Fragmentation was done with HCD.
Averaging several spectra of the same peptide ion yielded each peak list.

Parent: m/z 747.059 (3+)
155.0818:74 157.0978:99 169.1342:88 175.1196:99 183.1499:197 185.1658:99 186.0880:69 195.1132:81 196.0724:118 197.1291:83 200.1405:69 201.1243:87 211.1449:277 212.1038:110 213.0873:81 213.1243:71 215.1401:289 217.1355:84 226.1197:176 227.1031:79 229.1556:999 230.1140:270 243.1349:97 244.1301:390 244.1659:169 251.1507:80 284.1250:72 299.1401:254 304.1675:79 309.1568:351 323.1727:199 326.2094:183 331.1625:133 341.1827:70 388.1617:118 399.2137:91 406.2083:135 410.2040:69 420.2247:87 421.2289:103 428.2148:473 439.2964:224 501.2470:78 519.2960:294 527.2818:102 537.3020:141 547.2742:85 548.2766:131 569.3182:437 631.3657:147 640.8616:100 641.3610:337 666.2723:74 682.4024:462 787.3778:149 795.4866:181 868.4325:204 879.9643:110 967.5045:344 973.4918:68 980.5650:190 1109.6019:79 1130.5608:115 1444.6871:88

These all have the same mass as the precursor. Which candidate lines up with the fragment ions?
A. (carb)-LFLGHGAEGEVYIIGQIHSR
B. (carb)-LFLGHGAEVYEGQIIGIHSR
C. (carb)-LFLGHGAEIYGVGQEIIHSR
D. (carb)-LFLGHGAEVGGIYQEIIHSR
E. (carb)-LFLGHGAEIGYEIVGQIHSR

Choice B, (carb)-LFLGHGAEVYEGQIIGIHSR. In terms of matched b and y ions, the counts are 5 for A, 13 for B, 5 for C, 6 for D and 5 for E.

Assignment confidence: firm
Explained peaks:
* 157.0978 = b1
* 175.1196 = y1
* 304.1675 = b2
* 399.2137 = y3
* 428.2148 = int EGQI
* 569.3182 = y5
* 682.4024 = y6
* 795.4866 = y7
* 868.4325 = b8
* 967.5045 = b9
* 980.5650 = y9
* 1109.6019 = y10
* 1130.5608 = b10
* 1444.6871 = b13